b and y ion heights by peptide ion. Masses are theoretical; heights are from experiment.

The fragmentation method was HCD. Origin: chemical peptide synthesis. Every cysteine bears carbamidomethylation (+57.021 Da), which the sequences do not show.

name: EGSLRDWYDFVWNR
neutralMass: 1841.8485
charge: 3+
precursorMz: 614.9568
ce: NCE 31
│ m/z │ Int. │ ion │
│ 175.12 │ 8 │ y1 │
│ 187.07 │ 1 │ b2 │
│ 238.12 │ 2 │ y3(2+) │
│ 287.66 │ 4 │ y4(2+) │
│ 289.16 │ 10 │ y2 │
│ 361.19 │ 2 │ y5(2+) │
│ 475.24 │ 100 │ y3 │
│ 543.29 │ 2 │ b5 │
│ 561.75 │ 4 │ b9(2+) │
│ 574.31 │ 48 │ y4 │
│ 658.32 │ 5 │ b6 │
│ 721.38 │ 38 │ y5 │
│ 728.84 │ 4 │ y10(2+) │
│ 785.38 │ 3 │ y11(2+) │
│ 828.90 │ 8 │ y12(2+) │
│ 836.40 │ 45 │ y6 │
│ 844.39 │ 9 │ b7 │
│ 857.41 │ 7 │ y13(2+) │
│ 999.47 │ 6 │ y7 │
│ 1007.46 │ 4 │ b8 │
│ 1122.49 │ 18 │ b9 │
│ 1269.55 │ 5 │ b10 │

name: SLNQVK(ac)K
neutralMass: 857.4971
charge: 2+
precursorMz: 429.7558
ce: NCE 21
│ m/z │ Int. │ ion │
│ 147.11 │ 33 │ y1 │
│ 201.12 │ 46 │ b2 │
│ 315.17 │ 4 │ b3 │
│ 317.22 │ 12 │ y2 │
│ 329.70 │ 18 │ y5(2+) │
│ 386.24 │ 7 │ y6(2+) │
│ 416.29 │ 15 │ y3 │
│ 443.22 │ 3 │ b4 │
│ 542.29 │ 1 │ b5 │
│ 544.35 │ 13 │ y4 │
│ 658.39 │ 100 │ y5 │
│ 712.40 │ 6 │ b6 │

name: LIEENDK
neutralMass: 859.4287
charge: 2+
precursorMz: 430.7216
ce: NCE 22
│ m/z │ Int. │ ion │
│ 147.11 │ 3 │ y1 │
│ 227.18 │ 24 │ b2 │
│ 356.22 │ 1 │ b3 │
│ 374.18 │ 6 │ y6(2+) │
│ 376.18 │ 3 │ y3 │
│ 505.23 │ 6 │ y4 │
│ 634.27 │ 100 │ y5 │
│ 747.35 │ 20 │ y6 │

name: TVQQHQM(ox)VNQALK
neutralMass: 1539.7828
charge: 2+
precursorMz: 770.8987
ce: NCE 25
│ m/z │ Int. │ ion │
│ 147.11 │ 24 │ y1 │
│ 201.12 │ 11 │ b2 │
│ 260.20 │ 31 │ y2 │
│ 329.18 │ 22 │ b3 │
│ 331.23 │ 19 │ y3 │
│ 457.24 │ 20 │ b4 │
│ 459.29 │ 7 │ y4 │
│ 541.76 │ 7 │ b9(2+) │
│ 542.78 │ 24 │ y9(2+) │
│ 573.34 │ 25 │ y5 │
│ 594.30 │ 27 │ b5 │
│ 605.79 │ 16 │ b10(2+) │
│ 606.81 │ 26 │ y10(2+) │
│ 641.30 │ 48 │ b11(2+) │
│ 670.84 │ 100 │ y11(2+) │
│ 672.40 │ 10 │ y6 │
│ 697.85 │ 18 │ b12(2+) │
│ 720.37 │ 11 │ y12(2+) │
│ 722.36 │ 25 │ b6 │
│ 819.44 │ 25 │ y7 │
│ 869.39 │ 11 │ b7 │
│ 947.50 │ 35 │ y8 │
│ 968.46 │ 17 │ b8 │
│ 1082.50 │ 14 │ b9 │
│ 1084.56 │ 33 │ y9 │
│ 1210.56 │ 11 │ b10 │
│ 1212.62 │ 17 │ y10 │
│ 1281.60 │ 25 │ b11 │
│ 1394.68 │ 17 │ b12 │

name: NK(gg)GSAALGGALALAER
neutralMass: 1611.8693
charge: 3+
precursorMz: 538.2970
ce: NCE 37
│ m/z │ Int. │ ion │
│ 175.12 │ 24 │ y1 │
│ 304.16 │ 7 │ y2 │
│ 322.16 │ 2 │ b6(2+) │
│ 357.19 │ 9 │ b2 │
│ 375.20 │ 26 │ y3 │
│ 378.70 │ 2 │ b7(2+) │
│ 407.21 │ 4 │ b8(2+) │
│ 414.21 │ 3 │ b3 │
│ 435.73 │ 6 │ b9(2+) │
│ 471.24 │ 5 │ b10(2+) │
│ 488.28 │ 55 │ y4 │
│ 559.32 │ 100 │ y5 │
│ 572.28 │ 5 │ b5 │
│ 643.32 │ 36 │ b6 │
│ 672.40 │ 41 │ y6 │
│ 743.44 │ 10 │ y7 │
│ 756.40 │ 6 │ b7 │
│ 800.46 │ 17 │ y8 │
│ 813.42 │ 2 │ b8 │
│ 857.48 │ 42 │ y9 │
│ 870.44 │ 13 │ b9 │
│ 941.48 │ 17 │ b10 │
│ 970.57 │ 3 │ y10 │

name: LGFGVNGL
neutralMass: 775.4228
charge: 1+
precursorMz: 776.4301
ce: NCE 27
│ m/z │ Int. │ ion │
│ 303.17 │ 65 │ y3 │
│ 318.18 │ 11 │ b3 │
│ 375.20 │ 63 │ b4 │
│ 402.23 │ 17 │ y4 │
│ 459.26 │ 34 │ y5 │
│ 474.27 │ 100 │ b5 │
│ 588.31 │ 72 │ b6 │
│ 606.32 │ 40 │ y6 │
│ 645.34 │ 21 │ b7 │
│ 663.35 │ 18 │ y7 │

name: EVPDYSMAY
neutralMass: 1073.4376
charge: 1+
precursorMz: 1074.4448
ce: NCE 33
│ m/z │ Int. │ ion │
│ 182.08 │ 11 │ y1 │
│ 229.12 │ 36 │ b2 │
│ 253.12 │ 38 │ y2 │
│ 384.16 │ 15 │ y3 │
│ 441.20 │ 9 │ b4 │
│ 471.19 │ 11 │ y4 │
│ 604.26 │ 24 │ b5 │
│ 634.25 │ 11 │ y5 │
│ 691.29 │ 22 │ b6 │
│ 822.33 │ 11 │ b7 │
│ 846.33 │ 100 │ y7 │
│ 893.37 │ 13 │ b8 │

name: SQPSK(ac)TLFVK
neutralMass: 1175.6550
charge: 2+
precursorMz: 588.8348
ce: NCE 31
│ m/z │ Int. │ ion │
│ 147.11 │ 8 │ y1 │
│ 216.10 │ 41 │ b2 │
│ 246.18 │ 4 │ y2 │
│ 393.25 │ 5 │ y3 │
│ 481.29 │ 93 │ y8(2+) │
│ 506.33 │ 4 │ y4 │
│ 607.38 │ 8 │ y5 │
│ 777.49 │ 7 │ y6 │
│ 864.52 │ 15 │ y7 │
│ 961.57 │ 100 │ y8 │

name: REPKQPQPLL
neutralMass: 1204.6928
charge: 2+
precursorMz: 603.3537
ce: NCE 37
│ m/z │ Int. │ ion │
│ 132.10 │ 2 │ y1 │
│ 245.19 │ 28 │ y2 │
│ 286.15 │ 34 │ b2 │
│ 320.18 │ 6 │ b5(2+) │
│ 342.24 │ 63 │ y3 │
│ 368.71 │ 33 │ b6(2+) │
│ 383.20 │ 7 │ b3 │
│ 432.74 │ 23 │ b7(2+) │
│ 481.26 │ 23 │ b8(2+) │
│ 511.30 │ 42 │ b4 │
│ 537.81 │ 8 │ b9(2+) │
│ 567.35 │ 5 │ y5 │
│ 639.36 │ 78 │ b5 │
│ 736.41 │ 31 │ b6 │
│ 864.47 │ 100 │ b7 │
│ 961.52 │ 2 │ b8 │